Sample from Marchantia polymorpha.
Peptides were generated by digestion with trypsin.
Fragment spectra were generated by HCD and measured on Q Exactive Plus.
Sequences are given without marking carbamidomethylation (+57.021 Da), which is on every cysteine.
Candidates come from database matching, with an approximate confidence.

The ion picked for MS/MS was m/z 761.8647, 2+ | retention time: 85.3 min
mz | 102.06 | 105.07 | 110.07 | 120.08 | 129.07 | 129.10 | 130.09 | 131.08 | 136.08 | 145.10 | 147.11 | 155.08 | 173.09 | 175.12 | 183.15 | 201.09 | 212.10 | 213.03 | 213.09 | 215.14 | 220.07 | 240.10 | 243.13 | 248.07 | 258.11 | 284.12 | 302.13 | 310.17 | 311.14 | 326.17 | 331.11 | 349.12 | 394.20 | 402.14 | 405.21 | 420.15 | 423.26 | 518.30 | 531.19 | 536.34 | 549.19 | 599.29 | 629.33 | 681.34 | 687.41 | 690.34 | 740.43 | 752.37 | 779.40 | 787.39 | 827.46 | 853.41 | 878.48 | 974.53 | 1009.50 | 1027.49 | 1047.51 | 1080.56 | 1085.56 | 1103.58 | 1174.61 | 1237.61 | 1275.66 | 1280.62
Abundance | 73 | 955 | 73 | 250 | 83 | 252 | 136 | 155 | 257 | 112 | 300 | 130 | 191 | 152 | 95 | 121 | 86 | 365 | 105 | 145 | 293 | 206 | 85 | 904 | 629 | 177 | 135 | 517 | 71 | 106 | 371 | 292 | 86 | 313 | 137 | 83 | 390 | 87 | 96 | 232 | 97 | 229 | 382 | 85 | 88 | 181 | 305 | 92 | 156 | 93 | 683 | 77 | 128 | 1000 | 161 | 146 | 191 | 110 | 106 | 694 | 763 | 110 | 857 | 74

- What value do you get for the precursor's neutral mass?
  1521.715 Da [(m/z − 1.00728) × 2].

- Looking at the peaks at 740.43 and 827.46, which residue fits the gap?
  The spacing of 87.03 matches serine (S), whose residue mass is 87.03.

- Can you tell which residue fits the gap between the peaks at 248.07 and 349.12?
  For a gap of 101.05, the match is threonine (T), with residue mass 101.05.

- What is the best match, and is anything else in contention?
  {"SCTAEFSGFLLYK": "high"}

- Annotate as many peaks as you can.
  y8 = 974.53, b2 = 248.07, y11 = 1275.66, y10 = 1174.61, y9 = 1103.58, y7 = 827.46, y2 = 310.17, y3 = 423.26, y11-H2O 2+ = 629.33, b3-H2O = 331.11, b4-H2O = 402.14, y6 = 740.43, y1 = 147.11, a2 = 220.07, b3 = 349.12, Y immonium = 136.08, y1-H2O = 129.10, F immonium = 120.08, y4 = 536.34, internal TA = 173.09, internal TAE-H2O = 284.12, internal SGFL = 405.21, y1-NH3 = 130.09, internal TAE = 302.13, internal TA-H2O = 155.08, internal AE = 201.09, internal TA-CO = 145.10, y9-H2O = 1085.56, b5 = 549.19, b5-H2O = 531.19, b4 = 420.15, E immonium = 102.06

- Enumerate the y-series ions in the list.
  y1, y2, y3, y4, y6, y7, y8, y9, y10 and y11.

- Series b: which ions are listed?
  b2, b3, b4 and b5.